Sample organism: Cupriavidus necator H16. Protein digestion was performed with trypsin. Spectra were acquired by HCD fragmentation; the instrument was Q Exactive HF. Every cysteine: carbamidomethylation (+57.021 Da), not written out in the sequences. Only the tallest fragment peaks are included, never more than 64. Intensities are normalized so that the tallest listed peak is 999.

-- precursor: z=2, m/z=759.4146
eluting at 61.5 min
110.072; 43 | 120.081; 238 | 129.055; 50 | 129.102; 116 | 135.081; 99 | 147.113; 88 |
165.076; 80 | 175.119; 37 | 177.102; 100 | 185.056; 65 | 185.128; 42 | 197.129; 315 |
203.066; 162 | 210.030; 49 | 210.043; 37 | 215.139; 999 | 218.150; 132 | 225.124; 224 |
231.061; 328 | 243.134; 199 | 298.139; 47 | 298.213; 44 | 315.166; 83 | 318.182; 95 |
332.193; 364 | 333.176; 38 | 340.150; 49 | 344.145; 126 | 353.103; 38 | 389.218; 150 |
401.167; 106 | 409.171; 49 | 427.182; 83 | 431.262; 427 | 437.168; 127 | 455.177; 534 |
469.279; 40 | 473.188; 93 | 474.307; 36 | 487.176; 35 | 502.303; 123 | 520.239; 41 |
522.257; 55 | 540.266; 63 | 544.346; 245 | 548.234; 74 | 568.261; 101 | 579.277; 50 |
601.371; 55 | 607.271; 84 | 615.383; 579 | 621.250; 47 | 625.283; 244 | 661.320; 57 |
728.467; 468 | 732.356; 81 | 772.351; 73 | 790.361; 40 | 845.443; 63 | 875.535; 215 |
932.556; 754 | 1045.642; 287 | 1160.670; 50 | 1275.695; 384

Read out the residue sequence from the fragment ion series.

Given a precursor m/z of 759.4146 and a charge of 2+, the neutral mass equals 1516.815 Da.

The y ladder begins at 19.018 (water plus a proton) and is read from the C-terminus:
y1 147.113: +128.095 = K
y2 218.150: +71.037 = A
y3 332.193: +114.043 = N
y4 431.262: +99.069 = V
y5 544.346: +113.084 = L/I
y6 615.383: +71.037 = A
y7 728.467: +113.084 = L/I
y8 875.535: +147.068 = F
y9 932.556: +57.021 = G
y10 1045.642: +113.086 = L/I
y11 1160.670: +115.028 = D
y12 1275.695: +115.025 = a gap consistent with D
Gap between the last y ion and the whole peptide (MH+): 242.13 = a mass that would fit E + L/I, or K + N

b ladder from the N-terminus, baseline proton = 1.007:
b2 243.134: +242.127 = a mass that would fit E + L/I, or K + N
b4 473.188: +230.054 = a gap consistent with D + D
b? 790.361: +317.173 = unidentified residues

Putting the steps together: [242.127][115.025]DLGFLALVNAK. This is not a full sequence. I and L are not distinguished.

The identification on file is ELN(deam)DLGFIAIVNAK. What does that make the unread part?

- EL: calculated 242.127, observed 242.127
- N(deam): calculated 115.027, observed 115.025
Calculated mass 1516.814 Da; observed 1516.815 Da.

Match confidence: confident, 99%
Interpreted peaks: 120.08 [immonium F], 129.10 [y1-H2O], 147.11 [y1], 185.13 [IA internal], 203.07 [N(deam)D-CO internal], 215.14 [a2], 218.15 [y2], 225.12 [b2-H2O], 231.06 [N(deam)D internal], 243.13 [b2], 298.21 [IAI internal], 315.17 [y3-NH3], 318.18 [LGF internal], 332.19 [y3], 340.15 [b3-H2O], 344.15 [LN(deam)D internal], 389.22 [GFIA internal], 401.17 [N(deam)DLG internal], 431.26 [y4], 455.18 [b4-H2O], 473.19 [b4], 544.35 [y5], 568.26 [b5-H2O], 615.38 [y6], 625.28 [b6-H2O], 728.47 [y7], 772.35 [b7-H2O], 790.36 [b7], 875.54 [y8], 932.56 [y9], 1045.64 [y10], 1160.67 [y11], 1275.70 [y12]